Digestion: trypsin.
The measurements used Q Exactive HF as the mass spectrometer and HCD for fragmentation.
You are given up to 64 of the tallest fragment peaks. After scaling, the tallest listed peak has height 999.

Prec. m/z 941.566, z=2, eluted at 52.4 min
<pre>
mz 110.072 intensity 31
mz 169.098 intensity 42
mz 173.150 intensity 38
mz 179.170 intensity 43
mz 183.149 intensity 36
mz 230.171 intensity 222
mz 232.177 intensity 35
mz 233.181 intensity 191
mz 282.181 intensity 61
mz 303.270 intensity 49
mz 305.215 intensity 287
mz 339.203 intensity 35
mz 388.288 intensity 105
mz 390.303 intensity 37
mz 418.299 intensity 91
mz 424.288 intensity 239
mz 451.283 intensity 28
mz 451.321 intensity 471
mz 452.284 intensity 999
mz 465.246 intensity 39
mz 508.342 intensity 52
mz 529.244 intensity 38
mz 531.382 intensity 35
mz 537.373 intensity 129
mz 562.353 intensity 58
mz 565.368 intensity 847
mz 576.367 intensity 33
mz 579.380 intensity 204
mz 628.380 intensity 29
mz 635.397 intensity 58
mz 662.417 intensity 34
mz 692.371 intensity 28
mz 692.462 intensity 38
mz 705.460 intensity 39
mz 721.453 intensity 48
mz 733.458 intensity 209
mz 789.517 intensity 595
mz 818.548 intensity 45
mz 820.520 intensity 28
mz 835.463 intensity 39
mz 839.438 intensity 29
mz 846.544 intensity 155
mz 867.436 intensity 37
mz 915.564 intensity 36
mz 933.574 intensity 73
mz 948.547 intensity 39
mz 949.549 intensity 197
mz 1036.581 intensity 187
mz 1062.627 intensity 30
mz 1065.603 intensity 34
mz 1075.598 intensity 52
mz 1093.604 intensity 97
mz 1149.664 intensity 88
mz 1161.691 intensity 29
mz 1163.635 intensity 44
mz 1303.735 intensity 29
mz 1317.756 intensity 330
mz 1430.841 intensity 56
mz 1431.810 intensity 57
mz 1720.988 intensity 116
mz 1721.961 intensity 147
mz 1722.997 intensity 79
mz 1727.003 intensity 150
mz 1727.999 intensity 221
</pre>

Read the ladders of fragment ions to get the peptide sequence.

The 2+ precursor at m/z 941.566 corresponds to a neutral mass of 1881.117 Da.

y-ion series, C-terminus onward, starting at 19.018 (water plus a proton):
y1 451.321: +432.303 = K(+304.21)
y2 579.380: +128.059 = Q
y3 692.462: +113.082 = L/I
y4 789.517: +97.055 = P
y5 949.549: +160.032 = C(+57.02)
y6 1036.581: +87.032 = S
y7 1149.664: +113.083 = L/I
y9 1317.756: +168.092 = a gap that may be A + P (this step gives no order)
y10 1430.841: +113.085 = L/I
From the final y ion to the full peptide (MH+): 451.28 = F with the terminal +304.21

b-ion ladder, read starting at the N-terminus, from a single proton (1.007):
b1 452.284: +451.277 = F with the terminal +304.21
b2 565.368: +113.084 = L/I
b3 662.417: +97.049 = P
b4 733.458: +71.041 = A
b5 846.544: +113.086 = L/I
b6 933.574: +87.030 = S
b7 1093.604: +160.030 = C(+57.02)
b9 1303.735: +210.131 = a gap that may be L/I + P (this step gives no order)
b10 1431.810: +128.075 = Q
Last b ion to whole peptide (MH+, less water): 432.30 = K(+304.21)

The peptide that matches is [TMTpro]-FLPALSC[Carbamidomethyl]PLQK[TMTpro], with a calculated mass of 1881.104 Da. Telling L from I takes more than these masses.

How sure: 0.99
Ion assignments: 451.321 -> y1; 579.380 -> y2; 692.462 -> y3; 789.517 -> y4; 949.549 -> y5; 1036.581 -> y6; 1149.664 -> y7; 1317.756 -> y9; 1430.841 -> y10; 452.284 -> b1; 565.368 -> b2; 662.417 -> b3; 733.458 -> b4; 846.544 -> b5; 933.574 -> b6; 1093.604 -> b7; 1303.735 -> b9; 1431.810 -> b10; 562.353 -> y2-17; 915.564 -> b6-18; 1075.598 -> b7-18; 424.288 -> a1; 537.373 -> a2; 705.460 -> a4; 818.548 -> a5; 1065.603 -> a7; 169.098 -> PA internal; 282.181 -> LPA internal; 339.203 -> PLQ internal; 529.244 -> PALSC[Carbamidomethyl] internal; 305.215 -> intact tag